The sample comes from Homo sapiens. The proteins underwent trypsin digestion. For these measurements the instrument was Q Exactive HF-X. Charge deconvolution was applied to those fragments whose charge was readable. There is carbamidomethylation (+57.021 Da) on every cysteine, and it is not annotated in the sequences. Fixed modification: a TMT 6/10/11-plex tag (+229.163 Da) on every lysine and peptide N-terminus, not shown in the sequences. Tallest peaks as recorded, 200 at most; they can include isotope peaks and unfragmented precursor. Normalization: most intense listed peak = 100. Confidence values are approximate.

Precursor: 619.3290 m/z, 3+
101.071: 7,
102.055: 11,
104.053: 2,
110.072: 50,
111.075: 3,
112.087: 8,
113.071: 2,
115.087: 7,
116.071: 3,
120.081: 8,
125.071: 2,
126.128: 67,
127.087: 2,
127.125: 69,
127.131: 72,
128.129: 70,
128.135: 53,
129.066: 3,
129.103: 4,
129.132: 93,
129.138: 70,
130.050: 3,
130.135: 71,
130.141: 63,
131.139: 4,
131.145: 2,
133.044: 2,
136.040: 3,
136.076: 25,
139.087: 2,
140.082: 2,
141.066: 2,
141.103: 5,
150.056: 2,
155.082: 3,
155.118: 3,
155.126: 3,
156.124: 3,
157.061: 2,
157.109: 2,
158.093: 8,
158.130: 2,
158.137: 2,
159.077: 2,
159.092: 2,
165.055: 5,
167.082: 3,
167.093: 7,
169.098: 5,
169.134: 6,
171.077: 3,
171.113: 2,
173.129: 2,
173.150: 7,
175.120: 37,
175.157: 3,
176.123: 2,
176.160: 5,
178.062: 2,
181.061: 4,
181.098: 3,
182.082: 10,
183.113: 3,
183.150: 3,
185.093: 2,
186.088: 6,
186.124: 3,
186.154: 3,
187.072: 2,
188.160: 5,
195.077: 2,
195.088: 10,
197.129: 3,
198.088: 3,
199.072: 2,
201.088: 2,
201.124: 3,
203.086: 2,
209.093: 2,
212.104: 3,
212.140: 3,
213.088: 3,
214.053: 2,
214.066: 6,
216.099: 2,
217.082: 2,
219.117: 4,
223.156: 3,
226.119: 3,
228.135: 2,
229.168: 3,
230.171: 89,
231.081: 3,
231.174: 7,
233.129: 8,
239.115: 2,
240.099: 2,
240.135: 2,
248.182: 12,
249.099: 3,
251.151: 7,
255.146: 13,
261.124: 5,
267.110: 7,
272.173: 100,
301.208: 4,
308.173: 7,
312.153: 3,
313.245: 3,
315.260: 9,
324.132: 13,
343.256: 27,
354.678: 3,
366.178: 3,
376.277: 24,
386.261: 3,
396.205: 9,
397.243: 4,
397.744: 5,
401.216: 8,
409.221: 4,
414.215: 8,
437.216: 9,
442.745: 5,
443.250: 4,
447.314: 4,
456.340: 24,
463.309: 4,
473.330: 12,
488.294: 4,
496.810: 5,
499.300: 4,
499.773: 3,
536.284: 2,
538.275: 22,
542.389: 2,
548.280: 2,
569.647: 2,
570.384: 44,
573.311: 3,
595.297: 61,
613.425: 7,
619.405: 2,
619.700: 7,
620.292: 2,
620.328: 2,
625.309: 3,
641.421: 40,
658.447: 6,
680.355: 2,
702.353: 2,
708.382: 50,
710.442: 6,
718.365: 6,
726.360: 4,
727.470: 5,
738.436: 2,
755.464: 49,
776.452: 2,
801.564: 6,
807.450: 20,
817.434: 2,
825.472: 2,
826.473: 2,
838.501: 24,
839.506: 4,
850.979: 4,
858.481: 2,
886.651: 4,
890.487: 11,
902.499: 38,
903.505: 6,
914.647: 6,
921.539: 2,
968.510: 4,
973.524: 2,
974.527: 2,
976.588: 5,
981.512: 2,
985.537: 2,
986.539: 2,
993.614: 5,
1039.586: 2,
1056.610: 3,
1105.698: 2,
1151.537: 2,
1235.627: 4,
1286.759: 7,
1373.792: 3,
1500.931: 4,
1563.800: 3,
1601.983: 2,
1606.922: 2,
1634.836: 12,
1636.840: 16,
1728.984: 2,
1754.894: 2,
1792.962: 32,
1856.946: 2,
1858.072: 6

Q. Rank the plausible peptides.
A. {"LINANM(ox)M(ox)VLGHEPR": "confident, 99%"}

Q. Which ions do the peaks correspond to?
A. 102.055 = Imm-E, 104.053 = Imm-M, 110.072 = Imm-H, 111.075 = Imm-H iso1, 112.087 = Imm-R-17, 126.128 = tag reporter, 127.125 = tag reporter, 127.131 = tag reporter, 128.129 = tag reporter, 128.135 = tag reporter, 129.132 = tag reporter, 129.138 = tag reporter, 130.135 = tag reporter, 130.141 = tag reporter, 131.139 = tag reporter, 131.145 = tag reporter, 157.109 = y1-18, 158.093 = y1-17, 167.093 = internal-GH-28, 171.113 = internal-LG, 175.120 = y1, 176.123 = y1 iso1, 186.088 = internal-NA, 195.088 = internal-GH, 228.135 = internal-IN, 230.171 = tag ion, 231.174 = tag ion iso1, 239.115 = internal-HE-28, 249.099 = internal-HE-18, 255.146 = y2-17, 261.124 = y4-17^2, 267.110 = internal-HE, 272.173 = y2, 308.173 = internal-LGH, 315.260 = a1, 324.132 = internal-GHE, 343.256 = b1, 401.216 = y3, 437.216 = internal-LGHE, 456.340 = b2, 538.275 = y4, 542.389 = a3, 570.384 = b3, 595.297 = y5, 613.425 = a4, 641.421 = b4, 708.382 = y6, 727.470 = a5, 738.436 = b5-17, 755.464 = b5, 807.450 = y7, 838.501 = b6-64, 839.506 = b6-64 iso1, 890.487 = y8-64, 902.499 = b6, 903.505 = b6 iso1, 985.537 = b7-64, 986.539 = b7-64 iso1

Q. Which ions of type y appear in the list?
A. y1, y2, y3, y4, y5, y6 and y7.

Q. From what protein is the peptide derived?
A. 26S proteasome non-ATPase regulatory subunit 14 (PSMD14, O00487), residues 162 to 175.

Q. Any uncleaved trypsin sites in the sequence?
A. No, none.

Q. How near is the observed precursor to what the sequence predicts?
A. The theoretical m/z is 619.3288, which gives an error of +0.2 ppm.